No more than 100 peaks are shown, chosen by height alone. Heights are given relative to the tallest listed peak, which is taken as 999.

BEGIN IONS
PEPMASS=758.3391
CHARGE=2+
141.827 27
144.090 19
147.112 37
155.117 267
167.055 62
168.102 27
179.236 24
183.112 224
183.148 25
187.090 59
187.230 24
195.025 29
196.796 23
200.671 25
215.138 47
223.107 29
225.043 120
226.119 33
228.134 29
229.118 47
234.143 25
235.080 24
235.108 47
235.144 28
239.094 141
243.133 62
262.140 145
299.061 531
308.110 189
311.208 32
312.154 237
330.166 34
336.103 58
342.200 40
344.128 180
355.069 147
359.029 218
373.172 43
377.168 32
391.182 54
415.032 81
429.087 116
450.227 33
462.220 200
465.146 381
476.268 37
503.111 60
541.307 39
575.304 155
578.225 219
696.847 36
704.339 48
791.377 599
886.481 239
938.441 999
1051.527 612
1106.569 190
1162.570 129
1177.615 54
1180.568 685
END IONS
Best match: C(+119.00)LELFSELAEDK - 85%
PTMs: cysteinylation on C1
Chemical formula: C64H102N14O24S2
Monoisotopic mass: 1514.6633 Da
Precursor error: +0.2 ppm
Matched intensity: 60%
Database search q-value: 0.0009
Species: Homo sapiens
Measured neutral mass: 1514.664 Da
Explained peaks: 147.112 [y1 +K] | 262.140 [y2 +D] | 391.182 [y3 +E] | 462.220 [y4 +A] | 575.304 [y5 +L] | 704.339 [y6 +E] | 791.377 [y7 +S] | 938.441 [y8 +F] | 1051.527 [y9 +L] | 1180.568 [y10 +E] | 336.103 [b2 +C(+119.00)L] | 465.146 [b3 +E] | 578.225 [b4 +L] | 373.172 [y3-18] | 1162.570 [y10-18] | 195.025 [a1] | 308.110 [a2] | 215.138 [int. LE-28] | 235.108 [int. FS] | 243.133 [int. LE] | 312.154 [int. SEL-18] | 330.166 [int. SEL]

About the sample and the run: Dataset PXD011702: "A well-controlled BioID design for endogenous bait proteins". The analysed material came from Homo sapiens. The sample: strain: HCT116; material: cells; treatment: doxorubicin and biotin; dose: doxorubicin 1 µM; biotin 50 µM; time: 24 h; medium: McCoy's 5A with dialyzed FBS; extract: streptavidin enrichment of biotinylated proteins. enzyme=trypsin. The instrument was Q Exactive. These are deconvoluted peaks, so an ion of higher charge, the precursor included, can appear at its 1+ m/z.